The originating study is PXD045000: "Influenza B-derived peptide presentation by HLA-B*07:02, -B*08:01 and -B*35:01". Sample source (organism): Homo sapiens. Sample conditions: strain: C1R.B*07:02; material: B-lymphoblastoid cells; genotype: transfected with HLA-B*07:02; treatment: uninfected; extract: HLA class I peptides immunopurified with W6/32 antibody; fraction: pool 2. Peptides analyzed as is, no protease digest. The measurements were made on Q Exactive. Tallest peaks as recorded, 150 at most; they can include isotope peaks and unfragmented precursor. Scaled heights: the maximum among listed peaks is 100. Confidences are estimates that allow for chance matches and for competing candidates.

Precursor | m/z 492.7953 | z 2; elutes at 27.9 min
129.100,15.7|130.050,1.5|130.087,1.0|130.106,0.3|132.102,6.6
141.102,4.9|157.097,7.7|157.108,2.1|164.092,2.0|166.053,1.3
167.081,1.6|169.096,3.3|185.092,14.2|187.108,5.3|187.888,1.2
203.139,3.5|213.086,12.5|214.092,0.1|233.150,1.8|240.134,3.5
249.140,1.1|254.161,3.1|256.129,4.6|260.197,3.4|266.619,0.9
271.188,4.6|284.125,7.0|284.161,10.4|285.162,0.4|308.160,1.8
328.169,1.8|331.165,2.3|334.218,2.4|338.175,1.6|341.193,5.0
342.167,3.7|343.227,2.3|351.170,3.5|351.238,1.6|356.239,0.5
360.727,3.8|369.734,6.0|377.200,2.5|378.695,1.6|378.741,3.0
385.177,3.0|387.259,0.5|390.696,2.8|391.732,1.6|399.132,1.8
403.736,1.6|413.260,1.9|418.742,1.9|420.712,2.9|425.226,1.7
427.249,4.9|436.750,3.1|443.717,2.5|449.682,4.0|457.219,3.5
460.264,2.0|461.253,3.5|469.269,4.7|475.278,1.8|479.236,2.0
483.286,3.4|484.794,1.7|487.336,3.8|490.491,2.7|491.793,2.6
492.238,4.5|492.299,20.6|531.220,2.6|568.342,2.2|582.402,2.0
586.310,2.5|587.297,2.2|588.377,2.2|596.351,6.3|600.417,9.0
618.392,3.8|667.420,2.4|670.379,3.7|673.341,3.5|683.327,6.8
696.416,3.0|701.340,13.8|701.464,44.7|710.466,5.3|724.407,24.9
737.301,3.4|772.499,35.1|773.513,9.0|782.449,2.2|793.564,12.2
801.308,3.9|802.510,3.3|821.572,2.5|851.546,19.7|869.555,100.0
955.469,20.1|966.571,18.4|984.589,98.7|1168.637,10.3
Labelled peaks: 132.102 (y1 +L), 203.139 (y2 +A), 487.336 (y4 +RK), 600.417 (y5 +I), 701.464 (y6 +T), 351.238 (y6 2+), 772.499 (y7 +A), 869.555 (y8 +P), 213.086 (b2 +DP), 284.125 (b3 +A), 385.177 (b4 +T), 782.449 (b7 +IRK), 391.732 (b7 2+), 427.249 (b8 2+ +A), 851.546 (y8-H2O), 418.742 (b8-NH3 2+), 185.092 (a2), 256.129 (a3), 984.589 (p), 356.239 (int(RKA)), 667.420 (int(PATIRK)), 214.092 (b2 isotope)
Suggested sequence: DPATIRKAL
Assignment confidence: 99%
Error: -0.3 ppm
Matched intensity: 51%